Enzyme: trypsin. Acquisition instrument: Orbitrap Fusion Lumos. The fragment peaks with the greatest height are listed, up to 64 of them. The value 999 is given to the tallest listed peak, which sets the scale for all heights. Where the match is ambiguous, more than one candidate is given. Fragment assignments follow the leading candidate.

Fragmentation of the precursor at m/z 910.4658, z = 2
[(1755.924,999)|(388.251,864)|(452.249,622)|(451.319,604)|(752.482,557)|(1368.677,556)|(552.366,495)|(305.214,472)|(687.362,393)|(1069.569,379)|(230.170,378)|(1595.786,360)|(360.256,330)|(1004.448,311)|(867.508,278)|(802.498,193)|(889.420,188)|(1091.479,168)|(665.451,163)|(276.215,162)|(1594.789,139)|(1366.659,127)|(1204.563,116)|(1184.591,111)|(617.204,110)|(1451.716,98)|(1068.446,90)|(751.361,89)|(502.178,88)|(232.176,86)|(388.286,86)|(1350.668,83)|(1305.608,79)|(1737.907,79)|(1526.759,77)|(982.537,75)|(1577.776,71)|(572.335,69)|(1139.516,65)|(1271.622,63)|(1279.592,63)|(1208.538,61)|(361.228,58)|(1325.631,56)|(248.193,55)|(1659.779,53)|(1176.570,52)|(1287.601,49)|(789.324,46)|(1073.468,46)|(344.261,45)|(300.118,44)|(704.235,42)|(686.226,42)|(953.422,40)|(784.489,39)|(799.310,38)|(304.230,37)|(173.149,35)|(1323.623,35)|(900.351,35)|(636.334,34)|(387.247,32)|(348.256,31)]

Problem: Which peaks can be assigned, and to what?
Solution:
451.319	y1 +K(tmtpro)
552.366	y2 +T
665.451	y3 +L
752.482	y4 +S
867.508	y5 +D
982.537	y6 +D
1069.569	y7 +S
1184.591	y8 +D
1271.622	y9 +S
1368.677	y10 +P
452.249	b1 +(tmtpro)-M(ox)
636.334	b3 +PS
751.361	b4 +D
953.422	b6 +SD
1068.446	b7 +D
1350.668	y10-H2O
572.335	b3-CH4SO
687.362	b4-CH4SO
889.420	b6-CH4SO
1004.448	b7-CH4SO
1091.479	b8-CH4SO
1204.563	b9-CH4SO
1305.608	b10-CH4SO
300.118	PSD internal
502.178	PSDSD internal
617.204	PSDSDD internal
305.214	intact tag

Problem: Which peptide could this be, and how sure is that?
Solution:
1) (tmtpro)-M(ox)PSDSDDSLTK(tmtpro) (prob. 99%)

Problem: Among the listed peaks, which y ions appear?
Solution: y1, y2, y3, y4, y5, y6, y7, y8, y9 and y10.

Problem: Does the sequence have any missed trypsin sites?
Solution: Count: 0.